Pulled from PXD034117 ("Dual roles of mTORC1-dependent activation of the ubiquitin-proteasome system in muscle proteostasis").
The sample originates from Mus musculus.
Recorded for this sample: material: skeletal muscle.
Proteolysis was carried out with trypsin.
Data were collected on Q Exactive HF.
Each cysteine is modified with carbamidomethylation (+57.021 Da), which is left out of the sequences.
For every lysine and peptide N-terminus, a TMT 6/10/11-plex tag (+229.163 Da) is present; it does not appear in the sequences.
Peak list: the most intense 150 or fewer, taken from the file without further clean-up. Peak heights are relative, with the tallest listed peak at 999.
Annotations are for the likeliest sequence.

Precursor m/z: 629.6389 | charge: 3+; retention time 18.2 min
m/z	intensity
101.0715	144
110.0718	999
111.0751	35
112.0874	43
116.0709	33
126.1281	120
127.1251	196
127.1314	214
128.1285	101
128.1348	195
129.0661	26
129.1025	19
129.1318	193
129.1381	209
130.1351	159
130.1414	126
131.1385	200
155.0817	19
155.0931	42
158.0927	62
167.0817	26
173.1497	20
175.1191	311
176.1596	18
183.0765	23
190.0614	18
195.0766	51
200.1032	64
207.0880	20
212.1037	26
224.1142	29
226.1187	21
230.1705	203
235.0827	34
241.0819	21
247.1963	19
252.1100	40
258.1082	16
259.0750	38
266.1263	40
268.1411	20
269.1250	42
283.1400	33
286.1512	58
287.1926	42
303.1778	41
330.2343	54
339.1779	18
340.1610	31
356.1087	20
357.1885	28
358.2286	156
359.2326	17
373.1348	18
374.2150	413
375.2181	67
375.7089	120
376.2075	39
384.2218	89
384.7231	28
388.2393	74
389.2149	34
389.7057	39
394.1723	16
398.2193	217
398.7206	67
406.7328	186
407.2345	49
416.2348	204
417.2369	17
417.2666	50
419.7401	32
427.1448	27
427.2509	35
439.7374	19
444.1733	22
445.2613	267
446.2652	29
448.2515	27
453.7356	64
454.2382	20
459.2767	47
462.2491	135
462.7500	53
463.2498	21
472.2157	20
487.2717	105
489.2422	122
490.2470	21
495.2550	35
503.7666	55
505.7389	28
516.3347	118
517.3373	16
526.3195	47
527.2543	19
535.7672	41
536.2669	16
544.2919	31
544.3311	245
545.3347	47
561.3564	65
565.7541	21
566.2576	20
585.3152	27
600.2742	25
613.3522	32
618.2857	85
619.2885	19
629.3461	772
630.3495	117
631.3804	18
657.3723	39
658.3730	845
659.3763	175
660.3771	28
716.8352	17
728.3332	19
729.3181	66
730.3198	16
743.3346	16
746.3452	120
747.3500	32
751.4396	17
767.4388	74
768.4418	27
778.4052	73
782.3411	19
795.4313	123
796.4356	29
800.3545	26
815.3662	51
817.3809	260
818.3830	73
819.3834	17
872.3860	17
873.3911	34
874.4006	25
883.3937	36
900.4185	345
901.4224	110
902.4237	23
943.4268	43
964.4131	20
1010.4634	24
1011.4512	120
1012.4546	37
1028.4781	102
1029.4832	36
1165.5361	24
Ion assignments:
| m/z | ion |
|---|---|
| 175.1191 | y1 |
| 303.1778 | y2 |
| 374.2150 | y3 |
| 489.2422 | y4 |
| 618.2857 | y5 |
| 746.3452 | y6 |
| 817.3809 | y7 |
| 964.4131 | y8 |
| 358.2286 | b1 |
| 445.2613 | b2 |
| 544.3311 | b3 |
| 658.3730 | b4 |
| 795.4313 | b5 |
| 398.2193 | b5^2+ |
| 462.2491 | b6^2+ |
| 535.7672 | b7^2+ |
| 158.0927 | y1-17 |
| 286.1512 | y2-17 |
| 357.1885 | y3-17 |
| 472.2157 | y4-17 |
| 600.2742 | y5-18 |
| 728.3332 | y6-18 |
| 729.3181 | y6-17 |
| 800.3545 | y7-17 |
| 900.4185 | y8-64 |
| 1028.4781 | y9-64 |
| 1165.5361 | y10-64 |
| 427.2509 | b2-18 |
| 526.3195 | b3-18 |
| 778.4052 | b5-17 |
| 389.2149 | b5-18^2+ |
| 389.7057 | b5-17^2+ |
| 453.7356 | b6-17^2+ |
| 527.2543 | b7-17^2+ |
| 330.2343 | a1 |
| 417.2666 | a2 |
| 516.3347 | a3 |
| 767.4388 | a5 |
| 200.1032 | internal AQ |
| 224.1142 | internal NH-28 |
| 252.1100 | internal NH |
| 258.1082 | internal QE |
| 266.1263 | internal HQ |
| 373.1348 | internal QED |
| 444.1733 | internal AQED |
| 101.0715 | imm Q |
| 110.0718 | imm H |
| 112.0874 | imm R-17 |
| 230.1705 | tag ion |
| 126.1281 | reporter |
| 127.1251 | reporter |
| 127.1314 | reporter |
| 128.1285 | reporter |
| 128.1348 | reporter |
| 129.1318 | reporter |
| 129.1381 | reporter |
| 130.1351 | reporter |
| 130.1414 | reporter |
| 131.1385 | reporter |
| 111.0751 | imm H M+1 |
| 359.2326 | b1 M+1 |
| 375.2181 | y3 M+1 |
| 398.7206 | b5^2+ M+1 |
| 446.2652 | b2 M+1 |
| 454.2382 | b6-17^2+ M+1 |
| 462.7500 | b6^2+ M+1 |
| 463.2498 | b6^2+ M+2 |
| 490.2470 | y4 M+1 |
| 517.3373 | a3 M+1 |
| 536.2669 | b7^2+ M+1 |
| 545.3347 | b3 M+1 |
| 619.2885 | y5 M+1 |
| 659.3763 | b4 M+1 |
| 660.3771 | b4 M+2 |
| 730.3198 | y6-17 M+1 |
| 747.3500 | y6 M+1 |
| 768.4418 | a5 M+1 |
| 796.4356 | b5 M+1 |
| 818.3830 | y7 M+1 |
| 819.3834 | y7 M+2 |
| 901.4224 | y8-64 M+1 |
| 902.4237 | y8-64 M+2 |
| 1029.4832 | y9-64 M+1 |
Proposed peptides:
#1 QSVNHQM[Oxidation]AQEDAQR [very high, 99%]
Mods: oxidation on M7
Monoisotopic mass: 1885.8904 Da
Explained intensity: 72%
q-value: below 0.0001
Taxon: Mus musculus
Precursor neutral mass: 1885.895 Da
Residues whose order the peaks leave open: none